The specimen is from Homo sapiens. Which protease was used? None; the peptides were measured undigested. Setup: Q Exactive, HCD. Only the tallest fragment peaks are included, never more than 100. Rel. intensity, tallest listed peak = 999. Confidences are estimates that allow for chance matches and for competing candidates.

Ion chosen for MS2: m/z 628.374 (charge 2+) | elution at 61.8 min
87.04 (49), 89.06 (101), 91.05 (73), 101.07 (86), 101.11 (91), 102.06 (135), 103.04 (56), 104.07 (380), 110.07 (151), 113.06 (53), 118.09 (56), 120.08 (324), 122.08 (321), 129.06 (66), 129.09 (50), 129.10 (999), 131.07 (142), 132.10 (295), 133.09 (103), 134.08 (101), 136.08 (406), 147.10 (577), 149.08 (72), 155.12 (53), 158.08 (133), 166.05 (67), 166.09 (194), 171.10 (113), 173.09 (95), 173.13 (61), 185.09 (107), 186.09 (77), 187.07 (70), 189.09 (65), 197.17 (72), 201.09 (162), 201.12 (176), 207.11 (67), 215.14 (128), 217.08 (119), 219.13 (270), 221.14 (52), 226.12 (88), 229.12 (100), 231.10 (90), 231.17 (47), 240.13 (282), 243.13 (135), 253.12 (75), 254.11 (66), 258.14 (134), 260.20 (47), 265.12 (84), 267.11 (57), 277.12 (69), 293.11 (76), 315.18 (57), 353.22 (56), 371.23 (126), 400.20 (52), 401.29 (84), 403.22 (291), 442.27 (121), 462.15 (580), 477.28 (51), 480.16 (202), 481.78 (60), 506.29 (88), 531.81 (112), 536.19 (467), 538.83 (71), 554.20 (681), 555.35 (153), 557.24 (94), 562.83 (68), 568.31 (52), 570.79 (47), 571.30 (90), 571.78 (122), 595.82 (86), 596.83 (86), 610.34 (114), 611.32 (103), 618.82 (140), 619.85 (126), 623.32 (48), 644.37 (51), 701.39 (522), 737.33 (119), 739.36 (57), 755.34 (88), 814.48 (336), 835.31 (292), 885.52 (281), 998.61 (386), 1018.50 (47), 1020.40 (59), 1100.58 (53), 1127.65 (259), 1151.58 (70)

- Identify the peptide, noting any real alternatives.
  KELALGQDRIL
Reliability: 99%
Runners-up: none

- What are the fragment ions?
    701.39 y6
  998.61 y9
  814.48 y7
  132.10 y1
  240.13 b2-H2O
  885.52 y8
  1127.65 y10
  555.35 b5
  102.06 immonium E
  258.14 b2
  619.85 precursor-NH3^2+
  371.23 b3
  442.27 b4
  101.11 a1
  506.29 b9^2+
  101.07 immonium Q
  401.29 y3
  562.83 b10^2+
  353.22 b3-H2O
  644.37 y5

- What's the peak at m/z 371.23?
  m/z 371.23 is labelled b3, which refers to the first 3 residues (KEL), charge 1+.

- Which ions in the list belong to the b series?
  b2, b3, b4, b5, b9 and b10.